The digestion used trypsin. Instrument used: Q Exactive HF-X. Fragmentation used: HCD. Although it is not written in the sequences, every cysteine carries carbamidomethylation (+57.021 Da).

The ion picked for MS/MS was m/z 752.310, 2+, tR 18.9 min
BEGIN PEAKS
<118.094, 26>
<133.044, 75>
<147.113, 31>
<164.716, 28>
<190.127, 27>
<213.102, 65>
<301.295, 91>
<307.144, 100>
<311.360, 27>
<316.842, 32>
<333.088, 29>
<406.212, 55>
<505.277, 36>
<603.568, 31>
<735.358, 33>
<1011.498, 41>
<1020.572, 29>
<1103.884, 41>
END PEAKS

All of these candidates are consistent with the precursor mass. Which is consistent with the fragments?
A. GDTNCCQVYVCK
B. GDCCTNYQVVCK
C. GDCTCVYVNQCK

Answer B: GDCCTNYQVVCK.

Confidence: 99%
Fragment ions:
133.044: imm(C(cam))
147.113: y1
307.144: y2
333.088: b3
406.212: y3
505.277: y4
1011.498: y8